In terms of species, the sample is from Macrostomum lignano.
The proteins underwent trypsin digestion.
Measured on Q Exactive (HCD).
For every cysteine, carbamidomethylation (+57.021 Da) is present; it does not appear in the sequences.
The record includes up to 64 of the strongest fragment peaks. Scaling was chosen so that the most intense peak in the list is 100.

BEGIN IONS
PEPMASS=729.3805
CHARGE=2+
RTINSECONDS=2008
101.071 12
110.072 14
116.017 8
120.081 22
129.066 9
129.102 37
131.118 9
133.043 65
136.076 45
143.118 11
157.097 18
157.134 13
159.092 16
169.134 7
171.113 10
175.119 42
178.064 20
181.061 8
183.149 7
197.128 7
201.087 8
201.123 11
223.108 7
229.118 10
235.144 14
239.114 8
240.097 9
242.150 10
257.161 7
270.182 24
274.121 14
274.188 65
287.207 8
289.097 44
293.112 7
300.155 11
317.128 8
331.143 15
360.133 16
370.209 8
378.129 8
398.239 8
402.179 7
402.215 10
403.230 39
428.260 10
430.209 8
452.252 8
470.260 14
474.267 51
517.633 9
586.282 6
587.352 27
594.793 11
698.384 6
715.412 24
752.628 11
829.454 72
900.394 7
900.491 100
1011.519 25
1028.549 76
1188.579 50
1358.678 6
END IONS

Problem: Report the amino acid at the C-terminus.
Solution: R, that is, arginine.

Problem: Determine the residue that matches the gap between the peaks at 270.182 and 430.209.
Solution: With a residue mass of 160.031, cysteine (C) with carbamidomethylation matches the gap of 160.027.

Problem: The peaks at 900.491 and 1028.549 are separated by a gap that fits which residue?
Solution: Here the gap is 128.058, a match for glutamine (Q) with its residue mass of 128.059.

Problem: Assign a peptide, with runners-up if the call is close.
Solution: VGLCQANQLAEVR
Confidence in the match: 99%

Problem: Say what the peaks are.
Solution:
  101.071 Q immonium
  129.102 a2
  133.043 C(cam) immonium
  143.118 int GL-CO
  157.097 b2
  171.113 int GL
  175.119 y1
  201.087 int AE
  201.123 int EV-CO
  229.118 int EV
  242.150 int QL
  257.161 y2-NH3
  270.182 b3
  274.121 int LC
  274.188 y2
  289.097 int CQ
  300.155 int AEV
  331.143 int GLC
  360.133 int CQA
  402.179 int LCQ
  402.215 a4
  403.230 y3
  430.209 b4
  474.267 y4
  586.282 y10-NH3++
  587.352 y5
  594.793 y10++
  698.384 y6-NH3
  715.412 y6
  829.454 y7
  900.491 y8
  1011.519 y9-NH3
  1028.549 y9
  1188.579 y10
  1358.678 y12